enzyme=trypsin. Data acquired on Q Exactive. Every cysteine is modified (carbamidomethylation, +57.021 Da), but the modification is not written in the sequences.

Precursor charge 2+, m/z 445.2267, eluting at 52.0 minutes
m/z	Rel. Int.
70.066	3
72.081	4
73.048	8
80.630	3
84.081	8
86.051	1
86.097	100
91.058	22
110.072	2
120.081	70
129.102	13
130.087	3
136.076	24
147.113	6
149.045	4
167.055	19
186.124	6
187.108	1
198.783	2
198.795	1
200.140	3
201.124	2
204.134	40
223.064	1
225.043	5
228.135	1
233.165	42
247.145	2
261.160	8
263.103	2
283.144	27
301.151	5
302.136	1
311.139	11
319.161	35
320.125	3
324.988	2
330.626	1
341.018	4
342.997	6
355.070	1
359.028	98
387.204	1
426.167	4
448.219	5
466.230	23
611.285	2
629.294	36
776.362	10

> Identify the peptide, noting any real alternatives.
LFYFDGK [99%]

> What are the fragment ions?
84.081 is imm K-NH3, 86.097 is imm L/I, 120.081 is imm F, 129.102 is y1-H2O, 130.087 is y1-NH3, 136.076 is imm Y, 147.113 is y1, 186.124 is y2-H2O, 187.108 is y2-NH3, 204.134 is y2, 233.165 is a2, 261.160 is b2, 263.103 is internal FD, 283.144 is internal FY-CO, 301.151 is y3-H2O, 302.136 is y3-NH3, 311.139 is internal FY, 319.161 is y3, 320.125 is internal FDG, 426.167 is internal YFD, 448.219 is y4-H2O, 466.230 is y4, 611.285 is y5-H2O, 629.294 is y5, 776.362 is y6

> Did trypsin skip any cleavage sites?
None.